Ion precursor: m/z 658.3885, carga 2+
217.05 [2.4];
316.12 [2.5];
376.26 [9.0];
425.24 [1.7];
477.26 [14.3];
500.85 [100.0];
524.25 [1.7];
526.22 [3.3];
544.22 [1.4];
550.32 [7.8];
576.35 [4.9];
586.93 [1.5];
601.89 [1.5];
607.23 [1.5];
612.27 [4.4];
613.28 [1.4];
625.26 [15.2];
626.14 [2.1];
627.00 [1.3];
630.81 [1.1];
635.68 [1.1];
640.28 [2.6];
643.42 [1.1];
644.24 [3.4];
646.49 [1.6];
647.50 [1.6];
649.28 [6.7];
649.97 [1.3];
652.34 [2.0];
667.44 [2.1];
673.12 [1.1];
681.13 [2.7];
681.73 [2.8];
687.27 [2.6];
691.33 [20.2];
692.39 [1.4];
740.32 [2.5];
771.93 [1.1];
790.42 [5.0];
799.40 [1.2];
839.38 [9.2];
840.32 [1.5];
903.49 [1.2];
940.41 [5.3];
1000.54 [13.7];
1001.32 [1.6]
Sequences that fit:
1. SEVPLVDVTK[TMT6plex]: confident
Elemental formula: C56[13C]4H103N12[15N]O19
Theoretical neutral mass: 1314.7598 Da
Explained intensity: 82%
Bond coverage: 7 of 9
Protein's organism: Homo sapiens
Observed mass: 1314.762 Da
Stretches of unproven order: S1-E2, P4-L5
Annotated peaks:
- y1, 376.26
- y2, 477.26
- y3, 576.35
- y4, 691.33
- y5, 790.42
- y7, 1000.54
- y7++, 500.85
- y8++, 550.32
- b2, 217.05
- b3, 316.12
- b5, 526.22
- b6, 625.26
- b7, 740.32
- b8, 839.38
- b9, 940.41
- precursor-H2O++, 649.28
- b6 13C, 626.14
- y4 13C, 692.39
- b8 13C, 840.32

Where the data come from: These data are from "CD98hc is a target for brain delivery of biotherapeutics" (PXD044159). This sample is of Homo sapiens origin. Proteolysis was carried out with trypsin. Fragmentation by CID; spectra measured on Orbitrap Fusion. The fragment scans are low resolution (about ±0.5 m/z).